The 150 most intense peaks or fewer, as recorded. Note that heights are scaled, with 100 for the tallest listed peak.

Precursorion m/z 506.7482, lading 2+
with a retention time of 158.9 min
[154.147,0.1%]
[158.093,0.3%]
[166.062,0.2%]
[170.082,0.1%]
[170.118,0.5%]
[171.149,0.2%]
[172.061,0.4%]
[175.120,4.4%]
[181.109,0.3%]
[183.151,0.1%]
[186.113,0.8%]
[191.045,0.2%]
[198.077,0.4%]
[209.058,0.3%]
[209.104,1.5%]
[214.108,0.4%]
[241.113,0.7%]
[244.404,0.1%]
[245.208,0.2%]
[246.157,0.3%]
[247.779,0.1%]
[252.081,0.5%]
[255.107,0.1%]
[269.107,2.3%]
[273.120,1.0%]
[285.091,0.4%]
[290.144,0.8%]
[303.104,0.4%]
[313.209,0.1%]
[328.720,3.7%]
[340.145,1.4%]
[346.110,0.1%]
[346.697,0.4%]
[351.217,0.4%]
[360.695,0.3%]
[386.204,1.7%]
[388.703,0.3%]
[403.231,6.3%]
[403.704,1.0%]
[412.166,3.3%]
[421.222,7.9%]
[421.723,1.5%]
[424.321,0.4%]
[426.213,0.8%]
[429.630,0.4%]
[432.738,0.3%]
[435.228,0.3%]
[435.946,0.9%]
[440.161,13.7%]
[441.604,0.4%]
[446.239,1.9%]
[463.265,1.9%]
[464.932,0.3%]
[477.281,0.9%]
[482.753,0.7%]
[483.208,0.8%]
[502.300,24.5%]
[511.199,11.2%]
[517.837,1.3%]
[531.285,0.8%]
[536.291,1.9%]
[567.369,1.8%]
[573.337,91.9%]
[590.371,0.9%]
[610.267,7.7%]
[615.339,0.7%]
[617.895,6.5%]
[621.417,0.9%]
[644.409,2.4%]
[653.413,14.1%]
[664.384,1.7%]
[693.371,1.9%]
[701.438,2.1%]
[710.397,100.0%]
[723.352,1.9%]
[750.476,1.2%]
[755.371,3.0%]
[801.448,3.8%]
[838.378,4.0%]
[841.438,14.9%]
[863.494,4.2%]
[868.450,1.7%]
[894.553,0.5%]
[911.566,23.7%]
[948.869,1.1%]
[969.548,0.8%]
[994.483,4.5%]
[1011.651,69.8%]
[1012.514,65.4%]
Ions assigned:
- y1, 175.120
- y2, 290.144
- y3, 403.231
- y4, 502.300
- b4, 511.199
- b5, 610.267
- b6, 723.352
- b7, 838.378
- y1-17, 158.093
- y2-17, 273.120
- y3-17, 386.204
Sequence: (ac)-MAEHVLDR (prob. 0.60); alternatively (ac)-MEAHVLDR (prob. 0.30)
Precursor neutral mass: 1011.482 Da

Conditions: The sample originates from Physcomitrium patens. Enzyme used for proteolysis: trypsin. Spectrometer: LTQ Orbitrap Velos.